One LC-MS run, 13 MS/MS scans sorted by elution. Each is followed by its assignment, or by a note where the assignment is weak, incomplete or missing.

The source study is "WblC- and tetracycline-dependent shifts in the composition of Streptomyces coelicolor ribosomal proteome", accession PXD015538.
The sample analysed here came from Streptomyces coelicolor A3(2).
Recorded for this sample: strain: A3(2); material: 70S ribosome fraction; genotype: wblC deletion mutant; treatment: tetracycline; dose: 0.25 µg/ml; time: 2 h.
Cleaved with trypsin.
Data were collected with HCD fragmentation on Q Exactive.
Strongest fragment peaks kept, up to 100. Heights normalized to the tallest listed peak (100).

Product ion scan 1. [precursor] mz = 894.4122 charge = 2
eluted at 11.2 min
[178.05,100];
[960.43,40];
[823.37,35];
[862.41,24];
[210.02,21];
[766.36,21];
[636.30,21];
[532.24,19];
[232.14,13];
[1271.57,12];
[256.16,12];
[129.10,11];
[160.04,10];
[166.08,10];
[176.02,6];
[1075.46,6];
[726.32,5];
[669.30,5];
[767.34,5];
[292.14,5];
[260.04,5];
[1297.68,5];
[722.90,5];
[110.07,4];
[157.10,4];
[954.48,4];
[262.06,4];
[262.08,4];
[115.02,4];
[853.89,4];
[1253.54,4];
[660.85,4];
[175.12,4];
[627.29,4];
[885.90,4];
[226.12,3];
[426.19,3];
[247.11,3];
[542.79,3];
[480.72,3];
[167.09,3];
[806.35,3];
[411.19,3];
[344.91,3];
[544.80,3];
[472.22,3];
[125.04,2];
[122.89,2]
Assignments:
m/z 175.12: y1+ +R
m/z 232.14: y2+ +G
m/z 532.24: y6+
m/z 726.32: y7+ +H[Carbamidomethyl]
m/z 823.37: y8+ +P
m/z 960.43: y9+ +H
m/z 480.72: y9++
m/z 1075.46: y10+ +D
m/z 1271.57: y12+ +PV
m/z 636.30: y12++
m/z 157.10: b2+ +GV
m/z 256.16: b3+ +V
m/z 806.35: y8-NH3+
m/z 627.29: y12-H2O++
m/z 129.10: a2+
m/z 862.41: precursor-CH4SO++
m/z 885.90: precursor-NH3++
m/z 247.11: VM[Oxidation] internal
m/z 262.08: M[Oxidation]N internal
m/z 292.14: PH[Carbamidomethyl] internal
m/z 426.19: NPVD internal
m/z 110.07: imm H
Best candidate: GVVM[Oxidation]NPVDHPH[Carbamidomethyl]GGGEGR, 65% / GVVM[Oxidation]NPVDH[Carbamidomethyl]PHGGGEGR, 5%
The doubt is over which residue is modified.
Observed mass: 1786.810 Da

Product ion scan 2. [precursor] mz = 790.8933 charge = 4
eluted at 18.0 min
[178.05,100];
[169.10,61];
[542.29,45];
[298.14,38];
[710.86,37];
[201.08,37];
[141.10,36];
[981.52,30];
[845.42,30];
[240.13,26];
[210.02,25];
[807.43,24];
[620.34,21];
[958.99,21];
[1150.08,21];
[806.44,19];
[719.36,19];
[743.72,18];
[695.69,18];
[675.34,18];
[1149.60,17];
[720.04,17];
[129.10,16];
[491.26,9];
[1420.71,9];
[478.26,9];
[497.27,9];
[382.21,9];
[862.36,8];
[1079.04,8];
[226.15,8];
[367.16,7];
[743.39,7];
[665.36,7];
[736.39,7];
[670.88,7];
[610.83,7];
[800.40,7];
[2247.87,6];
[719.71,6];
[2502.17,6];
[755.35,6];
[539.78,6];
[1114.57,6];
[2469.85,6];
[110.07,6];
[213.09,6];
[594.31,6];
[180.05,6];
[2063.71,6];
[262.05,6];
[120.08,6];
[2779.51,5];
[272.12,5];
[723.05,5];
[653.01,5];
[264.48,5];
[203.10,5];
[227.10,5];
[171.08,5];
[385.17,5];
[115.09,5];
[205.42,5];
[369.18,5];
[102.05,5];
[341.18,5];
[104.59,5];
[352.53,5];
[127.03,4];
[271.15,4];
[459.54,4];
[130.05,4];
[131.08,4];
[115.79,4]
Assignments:
m/z 862.36: y9+
m/z 981.52: b9+
m/z 491.26: b9++
m/z 539.78: b10++ +P
m/z 1149.60: b11+ +A
m/z 610.83: b12++ +A
m/z 675.34: b13++ +E
m/z 1420.71: b14+ +A
m/z 710.86: b14++
m/z 958.99: b19++
m/z 695.69: b21+++ +PA
m/z 719.36: b22+++ +A
m/z 201.08: y2-H2O+
m/z 240.13: APA internal
m/z 272.12: AAE internal
m/z 298.14: EAP internal
m/z 369.18: PAAE internal
m/z 382.21: PAAAA internal
m/z 385.17: PAES internal
m/z 102.05: imm E
Best candidate: GRKPQQQSAPAAEAPKAEAPAAAAPAESTGTEA with an M+1 precursor, 90%
Molecular formula: C132H215N41O49
Backbone bonds with an ion: 10 of 32
Observed mass: 3159.544 Da (M+1 peak)

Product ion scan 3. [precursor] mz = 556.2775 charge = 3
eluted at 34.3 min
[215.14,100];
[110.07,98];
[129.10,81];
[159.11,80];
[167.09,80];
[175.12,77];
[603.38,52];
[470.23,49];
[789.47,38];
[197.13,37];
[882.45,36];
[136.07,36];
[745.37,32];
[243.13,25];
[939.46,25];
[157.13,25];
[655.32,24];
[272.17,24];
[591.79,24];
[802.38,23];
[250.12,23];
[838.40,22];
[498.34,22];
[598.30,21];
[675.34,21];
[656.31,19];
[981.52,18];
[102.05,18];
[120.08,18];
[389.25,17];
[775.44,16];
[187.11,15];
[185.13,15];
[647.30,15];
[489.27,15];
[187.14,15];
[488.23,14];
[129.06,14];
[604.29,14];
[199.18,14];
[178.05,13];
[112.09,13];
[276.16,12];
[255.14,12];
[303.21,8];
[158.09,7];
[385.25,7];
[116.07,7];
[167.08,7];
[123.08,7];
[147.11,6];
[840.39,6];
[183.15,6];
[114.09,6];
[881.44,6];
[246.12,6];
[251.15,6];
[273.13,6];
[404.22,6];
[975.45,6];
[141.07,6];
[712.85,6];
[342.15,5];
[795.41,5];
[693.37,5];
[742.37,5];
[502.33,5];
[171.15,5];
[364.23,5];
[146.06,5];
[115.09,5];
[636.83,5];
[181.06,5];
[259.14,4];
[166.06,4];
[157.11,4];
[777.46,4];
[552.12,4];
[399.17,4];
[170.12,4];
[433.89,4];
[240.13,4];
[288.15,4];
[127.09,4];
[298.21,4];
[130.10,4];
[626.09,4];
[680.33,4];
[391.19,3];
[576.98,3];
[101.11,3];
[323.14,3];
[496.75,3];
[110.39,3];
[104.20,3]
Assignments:
m/z 175.12: y1+ +R
m/z 276.16: y2+ +T
m/z 404.22: y3+ +Q
m/z 598.30: y4+ +H[Carbamidomethyl]
m/z 655.32: y5+ +G
m/z 802.38: y6+ +F
m/z 939.46: y7+ +H
m/z 470.23: y7++
m/z 591.79: y10++ +SGV
m/z 656.31: y11++ +E
m/z 712.85: y12++ +L
m/z 243.13: b2+ +EL
m/z 157.11: y1-H2O+
m/z 158.09: y1-NH3+
m/z 259.14: y2-NH3+
m/z 647.30: y11-H2O++
m/z 102.05: a1+
m/z 215.14: a2+
m/z 342.15: HFG internal
m/z 399.17: FGH[Carbamidomethyl] internal
m/z 110.07: imm H
m/z 112.09: imm R-NH3
m/z 120.08: imm F
Best candidate: ELLESGVHFGH[Carbamidomethyl]QTR, 70% / ELLESGVH[Carbamidomethyl]FGHQTR, 5%
The doubt is over which residue is modified.
Observed mass: 1665.811 Da

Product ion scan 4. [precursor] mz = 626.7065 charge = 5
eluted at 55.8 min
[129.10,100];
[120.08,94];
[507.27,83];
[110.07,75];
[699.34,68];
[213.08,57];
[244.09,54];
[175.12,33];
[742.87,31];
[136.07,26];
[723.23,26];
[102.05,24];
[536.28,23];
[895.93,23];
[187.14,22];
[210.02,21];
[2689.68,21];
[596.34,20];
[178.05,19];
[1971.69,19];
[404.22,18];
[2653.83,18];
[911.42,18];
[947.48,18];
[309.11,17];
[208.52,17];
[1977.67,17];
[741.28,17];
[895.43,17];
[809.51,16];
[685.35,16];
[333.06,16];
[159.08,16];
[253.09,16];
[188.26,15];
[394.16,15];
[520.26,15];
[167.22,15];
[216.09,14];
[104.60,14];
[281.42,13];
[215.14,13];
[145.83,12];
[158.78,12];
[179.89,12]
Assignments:
m/z 175.12: y1+ +R
m/z 507.27: y8++
m/z 685.35: y11++ +QID
m/z 742.87: y12++ +D
m/z 895.43: y15++ +SAF
m/z 536.28: b5+
m/z 699.34: b6+ +Y
m/z 911.42: b8+ +PD
m/z 102.05: imm E
m/z 110.07: imm H
m/z 120.08: imm F
m/z 136.07: imm Y
m/z 895.93: y15++ isotope
Best candidate: VLHDAYPDINEASAFDQIDKAPEERQR with an M+2 precursor, 90%
Molecular formula: C135H207N39O47
Backbone bonds with an ion: 8 of 26
Observed mass: 3128.496 Da (M+2 peak)

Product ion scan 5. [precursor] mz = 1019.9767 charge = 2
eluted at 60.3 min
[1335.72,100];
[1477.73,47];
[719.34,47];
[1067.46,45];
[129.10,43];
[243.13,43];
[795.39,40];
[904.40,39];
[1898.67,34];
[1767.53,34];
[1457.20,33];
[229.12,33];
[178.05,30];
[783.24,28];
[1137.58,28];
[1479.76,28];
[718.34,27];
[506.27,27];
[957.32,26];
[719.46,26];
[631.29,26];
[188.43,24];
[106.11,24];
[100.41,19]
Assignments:
m/z 506.27: y4+
m/z 904.40: y8+
m/z 1067.46: y9+ +Y
m/z 1477.73: y13+
Best candidate: SGGSSNAPSLLYGEPDMTVR with an M+1 precursor, 60%
Observed mass: 2037.939 Da (M+1 peak)

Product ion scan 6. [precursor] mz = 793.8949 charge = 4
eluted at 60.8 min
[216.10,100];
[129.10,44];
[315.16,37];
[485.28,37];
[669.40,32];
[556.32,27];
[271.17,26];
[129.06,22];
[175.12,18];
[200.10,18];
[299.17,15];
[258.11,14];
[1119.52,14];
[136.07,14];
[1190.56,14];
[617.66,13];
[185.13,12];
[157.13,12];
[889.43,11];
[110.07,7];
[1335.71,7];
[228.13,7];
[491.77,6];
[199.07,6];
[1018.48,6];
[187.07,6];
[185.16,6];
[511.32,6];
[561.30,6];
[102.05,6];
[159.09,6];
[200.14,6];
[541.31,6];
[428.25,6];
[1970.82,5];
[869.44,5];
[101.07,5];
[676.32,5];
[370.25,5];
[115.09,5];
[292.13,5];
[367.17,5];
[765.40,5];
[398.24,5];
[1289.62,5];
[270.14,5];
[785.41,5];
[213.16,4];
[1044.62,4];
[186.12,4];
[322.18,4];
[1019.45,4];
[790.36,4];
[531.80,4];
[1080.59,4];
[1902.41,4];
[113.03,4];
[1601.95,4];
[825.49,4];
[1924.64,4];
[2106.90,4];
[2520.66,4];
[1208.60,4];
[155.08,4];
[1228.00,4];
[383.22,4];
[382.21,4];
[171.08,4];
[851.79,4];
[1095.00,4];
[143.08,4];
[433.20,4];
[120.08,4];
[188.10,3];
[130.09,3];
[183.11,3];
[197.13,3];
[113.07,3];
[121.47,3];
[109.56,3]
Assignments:
m/z 561.30: y4+
m/z 676.32: y5+ +D
m/z 790.36: y6+ +N
m/z 889.43: y7+ +V
m/z 1018.48: y8+ +E
m/z 1119.52: y9+ +T
m/z 1190.56: y10+ +A
m/z 1289.62: y11+ +V
m/z 216.10: b2+ +TN
m/z 315.16: b3+ +V
m/z 428.25: b4+ +I
m/z 556.32: b6+ +AG
m/z 129.10: y1-H2O+
m/z 130.09: y1-NH3+
m/z 199.07: b2-NH3+
m/z 188.10: a2+
m/z 228.13: GGI internal
m/z 258.11: AGE internal
m/z 292.13: GAY internal
m/z 299.17: QVA internal
m/z 367.17: TQH internal
m/z 398.24: NVIA internal
m/z 101.07: imm Q
m/z 102.05: imm E
m/z 110.07: imm H
m/z 136.07: imm Y
Best candidate: TNVIAGEAGGITQHIGAYQVATEVNDEERK with an M+2 precursor, 80%
Observed mass: 3171.550 Da (M+2 peak)

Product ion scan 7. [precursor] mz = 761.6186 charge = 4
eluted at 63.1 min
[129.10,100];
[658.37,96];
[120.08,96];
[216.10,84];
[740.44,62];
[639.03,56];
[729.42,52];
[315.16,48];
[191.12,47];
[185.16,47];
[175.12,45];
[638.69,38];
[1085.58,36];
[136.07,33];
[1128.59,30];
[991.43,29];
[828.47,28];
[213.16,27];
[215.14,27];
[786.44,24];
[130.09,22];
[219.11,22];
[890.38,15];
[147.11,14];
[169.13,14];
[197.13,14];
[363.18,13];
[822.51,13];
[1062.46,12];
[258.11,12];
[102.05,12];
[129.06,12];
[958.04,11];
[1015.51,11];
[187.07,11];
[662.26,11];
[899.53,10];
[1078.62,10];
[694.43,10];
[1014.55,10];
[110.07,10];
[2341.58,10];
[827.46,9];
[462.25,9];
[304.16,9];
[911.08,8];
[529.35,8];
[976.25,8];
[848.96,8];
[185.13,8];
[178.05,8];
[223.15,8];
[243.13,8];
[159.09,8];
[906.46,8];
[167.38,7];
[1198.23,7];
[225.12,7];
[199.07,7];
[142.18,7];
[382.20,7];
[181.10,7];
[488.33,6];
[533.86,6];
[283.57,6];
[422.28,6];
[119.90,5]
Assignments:
m/z 175.12: y1+ +R
m/z 304.16: y2+ +E
m/z 662.26: y5+ +NDE
m/z 890.38: y7+ +EV
m/z 991.43: y8+ +T
m/z 1062.46: y9+ +A
m/z 216.10: b2+ +TN
m/z 315.16: b3+ +V
m/z 199.07: b2-NH3+
m/z 258.11: AGE internal
m/z 102.05: imm E
m/z 110.07: imm H
m/z 136.07: imm Y
Best candidate: TNVIAGEAGGITQHIGAYQVATEVNDEER with an M+1 precursor, 70% / TNVIAGEAGGITQHIGAYQ[Deamidated]VATEVNDEER, 10% / TNVIAGEAGGITQ[Deamidated]HIGAYQVATEVNDEER, 10%
Deamidation and a 13C precursor both add about 1 Da.
Observed mass: 3042.445 Da (M+1 peak)

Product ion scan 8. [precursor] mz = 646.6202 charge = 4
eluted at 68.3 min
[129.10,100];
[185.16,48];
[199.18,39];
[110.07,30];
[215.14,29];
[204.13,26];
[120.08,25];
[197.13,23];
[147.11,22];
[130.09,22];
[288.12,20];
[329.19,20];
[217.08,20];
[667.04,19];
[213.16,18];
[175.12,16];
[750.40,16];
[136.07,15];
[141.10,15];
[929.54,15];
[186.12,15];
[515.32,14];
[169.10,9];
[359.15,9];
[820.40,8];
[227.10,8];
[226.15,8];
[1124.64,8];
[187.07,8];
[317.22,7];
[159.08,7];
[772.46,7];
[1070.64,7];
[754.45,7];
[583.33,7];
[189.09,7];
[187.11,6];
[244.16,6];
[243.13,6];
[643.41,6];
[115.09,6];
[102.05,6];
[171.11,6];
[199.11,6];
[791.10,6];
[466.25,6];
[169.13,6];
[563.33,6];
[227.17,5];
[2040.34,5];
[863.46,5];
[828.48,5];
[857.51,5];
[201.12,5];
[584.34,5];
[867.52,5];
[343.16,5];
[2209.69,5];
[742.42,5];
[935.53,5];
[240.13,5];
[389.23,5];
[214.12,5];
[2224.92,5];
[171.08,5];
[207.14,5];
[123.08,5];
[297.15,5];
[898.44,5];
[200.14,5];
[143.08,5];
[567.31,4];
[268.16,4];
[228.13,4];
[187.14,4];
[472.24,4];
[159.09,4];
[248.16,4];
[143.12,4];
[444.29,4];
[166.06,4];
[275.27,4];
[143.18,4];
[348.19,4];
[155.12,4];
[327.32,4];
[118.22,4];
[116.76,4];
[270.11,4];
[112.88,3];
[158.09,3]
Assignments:
m/z 147.11: y1+ +K
m/z 204.13: y2+ +G
m/z 317.22: y3+ +I
m/z 643.41: y6+ +NVI
m/z 772.46: y7+ +E
m/z 1070.64: y10+ +GLK
m/z 857.51: y16++
m/z 828.48: y24+++
m/z 213.16: b2+ +VL
m/z 129.10: y1-H2O+
m/z 130.09: y1-NH3+
m/z 186.12: y2-H2O+
m/z 187.11: y2-NH3+
m/z 207.14: y4-NH3++
m/z 754.45: y7-H2O+
m/z 1124.64: b22-H2O++
m/z 185.16: a2+
m/z 270.11: TDA-H2O internal
m/z 288.12: TDA internal
m/z 343.16: ENV internal
m/z 359.15: TDAA internal
m/z 102.05: imm E
Best candidate: VLTDAAINAKSDSLIGLKENVIIGK with an M+1 precursor, 80% / VLTDAAIN[Deamidated]AKSDSLIGLKENVIIGK, 5%
Deamidation and a 13C precursor both add about 1 Da.
Observed mass: 2582.452 Da (M+1 peak)

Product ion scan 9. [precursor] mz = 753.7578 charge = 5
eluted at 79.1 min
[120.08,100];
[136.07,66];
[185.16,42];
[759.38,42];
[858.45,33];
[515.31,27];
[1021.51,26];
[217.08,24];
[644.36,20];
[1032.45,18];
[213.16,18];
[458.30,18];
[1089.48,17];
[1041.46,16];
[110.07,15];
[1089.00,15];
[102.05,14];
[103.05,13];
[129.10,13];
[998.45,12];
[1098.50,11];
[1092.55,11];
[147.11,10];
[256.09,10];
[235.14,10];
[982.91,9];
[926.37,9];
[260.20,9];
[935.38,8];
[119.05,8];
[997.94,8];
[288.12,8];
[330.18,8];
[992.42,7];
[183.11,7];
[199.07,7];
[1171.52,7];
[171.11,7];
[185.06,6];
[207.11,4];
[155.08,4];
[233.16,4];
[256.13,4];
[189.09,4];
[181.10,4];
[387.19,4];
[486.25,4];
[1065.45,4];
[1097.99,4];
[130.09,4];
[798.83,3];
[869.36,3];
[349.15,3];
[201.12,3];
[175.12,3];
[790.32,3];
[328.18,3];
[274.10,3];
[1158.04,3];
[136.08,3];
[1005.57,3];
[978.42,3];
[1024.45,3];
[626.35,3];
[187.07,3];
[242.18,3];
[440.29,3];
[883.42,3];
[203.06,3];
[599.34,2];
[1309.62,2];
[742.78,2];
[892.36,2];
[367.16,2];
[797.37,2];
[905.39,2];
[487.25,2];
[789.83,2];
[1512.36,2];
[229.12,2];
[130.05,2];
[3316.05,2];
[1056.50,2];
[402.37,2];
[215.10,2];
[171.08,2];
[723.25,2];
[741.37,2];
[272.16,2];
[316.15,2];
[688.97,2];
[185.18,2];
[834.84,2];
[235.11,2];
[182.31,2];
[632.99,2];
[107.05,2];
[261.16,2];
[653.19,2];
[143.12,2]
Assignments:
m/z 147.11: y1+ +K
m/z 260.20: y2+ +L
m/z 458.30: y4+ +PT
m/z 515.31: y5+ +G
m/z 644.36: y6+ +E
m/z 759.38: y7+ +D
m/z 858.45: y8+ +V
m/z 1021.51: y9+ +Y
m/z 1092.55: y10+ +A
m/z 213.16: b2+ +VL
m/z 328.18: b3+ +D
m/z 486.25: b5+ +SA
m/z 599.34: b6+ +I
m/z 997.94: b19++
m/z 1041.46: b20++ +S
m/z 1097.99: b21++ +L
m/z 1171.52: b22++ +F
m/z 129.10: y1-H2O+
m/z 130.09: y1-NH3+
m/z 242.18: y2-H2O+
m/z 440.29: y4-H2O+
m/z 626.35: y6-H2O+
m/z 741.37: y7-H2O+
m/z 1032.45: b20-H2O++
m/z 1089.00: b21-H2O++
m/z 1089.48: b21-NH3++
m/z 185.16: a2+
m/z 155.08: GP internal
m/z 183.11: SL-H2O internal
m/z 185.06: DS-H2O internal
m/z 187.07: DA internal
m/z 189.09: TD-CO internal
m/z 199.07: TD-H2O internal
m/z 201.12: SL internal
m/z 203.06: DS internal
m/z 207.11: AY-CO internal
m/z 215.10: VD internal
m/z 217.08: TD internal
m/z 229.12: LD internal
m/z 233.16: LF-CO internal
m/z 235.11: AY internal
m/z 256.09: DSA-H2O internal
m/z 256.13: GPT internal
m/z 261.16: LF internal
m/z 272.16: SAI internal
m/z 274.10: DSA internal
m/z 288.12: TDA internal
m/z 316.15: LDS internal
m/z 387.19: LDSA internal
m/z 102.05: imm E
m/z 110.07: imm H
m/z 120.08: imm F
m/z 136.07: imm Y
m/z 998.45: b19++ isotope
m/z 1098.50: b21++ isotope
Best candidate: VLDSAIANAAHNYDHTDADSLFISEAYVDEGPTLK with an M+2 precursor, 98%
Molecular formula: C165H248N42O59
Backbone bonds with an ion: 17 of 34
Observed mass: 3763.753 Da (M+2 peak)

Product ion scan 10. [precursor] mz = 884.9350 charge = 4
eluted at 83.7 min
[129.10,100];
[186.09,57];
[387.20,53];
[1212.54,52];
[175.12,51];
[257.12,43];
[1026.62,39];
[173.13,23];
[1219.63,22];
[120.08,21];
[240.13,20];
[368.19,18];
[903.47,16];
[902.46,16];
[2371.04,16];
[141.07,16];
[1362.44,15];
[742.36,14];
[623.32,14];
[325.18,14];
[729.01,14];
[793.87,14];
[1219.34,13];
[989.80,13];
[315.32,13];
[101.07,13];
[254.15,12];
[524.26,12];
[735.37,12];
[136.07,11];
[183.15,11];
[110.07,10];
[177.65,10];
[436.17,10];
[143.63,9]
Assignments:
m/z 175.12: y1+ +R
m/z 387.20: y3+ +PD
m/z 524.26: y4+ +H
m/z 742.36: y6+ +AF
m/z 186.09: b3+ +GGA
m/z 257.12: b4+ +A
m/z 110.07: imm H
m/z 120.08: imm F
Best candidate: GGAALSIASVTGKPIMFASNGEKLDDFDAFHPDR with an M+2 precursor, 55% / GGAALSIASVTGKPIMFASN[Deamidated]GEKLDDFDAFHPDR with an M+1 precursor, 5%
Deamidation and a 13C precursor both add about 1 Da.
Observed mass: 3535.711 Da (M+2 peak)

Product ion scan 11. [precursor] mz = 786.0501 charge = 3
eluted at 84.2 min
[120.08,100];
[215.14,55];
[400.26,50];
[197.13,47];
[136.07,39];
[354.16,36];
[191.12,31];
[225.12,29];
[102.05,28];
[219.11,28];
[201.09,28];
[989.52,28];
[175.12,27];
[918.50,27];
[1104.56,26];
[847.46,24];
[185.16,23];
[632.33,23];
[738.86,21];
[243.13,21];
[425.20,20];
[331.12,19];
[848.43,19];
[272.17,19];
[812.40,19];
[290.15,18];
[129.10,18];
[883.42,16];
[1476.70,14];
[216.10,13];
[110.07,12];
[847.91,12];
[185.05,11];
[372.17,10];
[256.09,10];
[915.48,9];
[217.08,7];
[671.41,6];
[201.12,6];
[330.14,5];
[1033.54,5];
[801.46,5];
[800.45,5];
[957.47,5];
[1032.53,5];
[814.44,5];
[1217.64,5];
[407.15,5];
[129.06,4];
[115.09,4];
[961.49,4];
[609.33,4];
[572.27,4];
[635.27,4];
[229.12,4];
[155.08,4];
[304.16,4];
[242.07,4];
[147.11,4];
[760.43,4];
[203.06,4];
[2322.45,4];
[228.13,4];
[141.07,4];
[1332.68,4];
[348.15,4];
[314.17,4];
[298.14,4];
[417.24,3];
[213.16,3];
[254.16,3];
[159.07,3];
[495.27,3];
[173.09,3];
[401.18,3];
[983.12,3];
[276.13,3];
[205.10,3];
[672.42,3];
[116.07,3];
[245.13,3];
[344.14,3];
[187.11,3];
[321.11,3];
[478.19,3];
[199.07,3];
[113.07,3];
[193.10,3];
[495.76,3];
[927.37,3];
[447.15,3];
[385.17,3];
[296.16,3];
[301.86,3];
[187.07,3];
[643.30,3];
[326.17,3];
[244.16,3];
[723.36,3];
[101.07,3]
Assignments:
m/z 175.12: y1+ +R
m/z 304.16: y2+ +E
m/z 417.24: y3+ +L
m/z 632.33: y5+ +SQ
m/z 760.43: y6+ +K
m/z 847.46: y7+ +S
m/z 918.50: y8+ +A
m/z 989.52: y9+ +A
m/z 495.27: y9++
m/z 1104.56: y10+ +D
m/z 1217.64: y11+ +L
m/z 609.33: y11++
m/z 1332.68: y12+ +D
m/z 1476.70: y14+ +GS
m/z 738.86: y14++
m/z 812.40: y15++ +F
m/z 847.91: y16++ +A
m/z 883.42: y17++ +A
m/z 243.13: b2+ +EL
m/z 372.17: b3+ +E
m/z 225.12: b2-H2O+
m/z 354.16: b3-H2O+
m/z 425.20: b4-H2O+
m/z 572.27: b5-H2O+
m/z 643.30: b6-H2O+
m/z 102.05: a1+
m/z 215.14: a2+
m/z 141.07: AS-H2O internal
m/z 159.07: AS internal
m/z 173.09: EA-CO internal
m/z 185.05: SD-H2O internal
m/z 187.07: DA internal
m/z 191.12: AF-CO internal
m/z 201.09: EA internal
m/z 201.12: DL-CO internal
m/z 203.06: SD internal
m/z 205.10: FG internal
m/z 216.10: SQ internal
m/z 219.11: AF internal
m/z 229.12: DL internal
m/z 276.13: AFG internal
m/z 290.15: AFA internal
m/z 314.17: LEA internal
m/z 330.14: EAF-H2O internal
m/z 344.14: DLD internal
m/z 348.15: EAF internal
m/z 407.15: FGSD internal
m/z 101.07: imm Q
m/z 120.08: imm F
Best candidate: ELEAFAAFGSDLDAASKSQLER with an M+1 precursor, 99%
Molecular formula: C102H159N27O37
Backbone bonds with an ion: 17 of 21
Observed mass: 2355.128 Da (M+1 peak)

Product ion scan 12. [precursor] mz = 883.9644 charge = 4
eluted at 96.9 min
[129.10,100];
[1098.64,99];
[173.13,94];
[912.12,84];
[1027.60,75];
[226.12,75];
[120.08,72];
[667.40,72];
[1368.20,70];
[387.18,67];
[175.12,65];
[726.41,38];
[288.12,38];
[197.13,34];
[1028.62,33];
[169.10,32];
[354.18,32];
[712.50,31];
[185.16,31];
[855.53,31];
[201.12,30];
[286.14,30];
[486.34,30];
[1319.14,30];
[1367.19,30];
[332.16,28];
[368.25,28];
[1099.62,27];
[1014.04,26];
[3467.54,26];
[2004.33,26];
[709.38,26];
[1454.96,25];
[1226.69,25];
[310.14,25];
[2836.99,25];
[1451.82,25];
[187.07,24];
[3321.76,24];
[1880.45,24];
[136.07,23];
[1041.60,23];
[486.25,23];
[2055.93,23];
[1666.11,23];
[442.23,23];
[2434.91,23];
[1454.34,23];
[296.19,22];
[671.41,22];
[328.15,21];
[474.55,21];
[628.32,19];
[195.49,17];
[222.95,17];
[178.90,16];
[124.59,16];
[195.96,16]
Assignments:
m/z 175.12: y1+ +R
m/z 671.41: y6+
m/z 855.53: y8+ +IA
m/z 1041.60: y10+ +GE
m/z 1367.19: y25++
m/z 201.12: b2+ +VT
m/z 387.18: b4+ +DA
m/z 486.25: b5+ +V
m/z 173.13: a2+
m/z 286.14: DAV internal
m/z 288.12: TDA internal
m/z 332.16: PAY internal
m/z 120.08: imm F
m/z 136.07: imm Y
Best candidate: VTDAVITVPAYFNDAERQATKEAGEIAGLNVLR with an M+1 precursor, 90%
Molecular formula: C155H251N43O51
Backbone bonds with an ion: 8 of 32
Observed mass: 3531.828 Da (M+1 peak)

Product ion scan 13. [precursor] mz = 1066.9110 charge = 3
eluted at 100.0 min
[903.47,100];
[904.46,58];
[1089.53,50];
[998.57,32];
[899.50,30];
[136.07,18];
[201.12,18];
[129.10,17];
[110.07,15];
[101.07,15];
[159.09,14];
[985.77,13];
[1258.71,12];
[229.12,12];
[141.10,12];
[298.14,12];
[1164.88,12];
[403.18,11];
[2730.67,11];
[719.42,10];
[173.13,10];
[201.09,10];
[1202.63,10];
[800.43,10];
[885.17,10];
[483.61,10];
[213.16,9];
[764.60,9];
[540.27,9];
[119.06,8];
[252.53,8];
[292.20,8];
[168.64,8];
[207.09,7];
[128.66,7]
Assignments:
m/z 903.47: y8+
m/z 1089.53: y10+ +GE
m/z 1202.63: y11+ +I
m/z 201.12: b2+ +SL
m/z 998.57: b10+
m/z 173.13: a2+
m/z 101.07: imm Q
Best candidate: SLATGKLVDIGEAVGIIAAQSIGEPGTQLTMR with an M+2 precursor, 60%
Observed mass: 3197.711 Da (M+2 peak)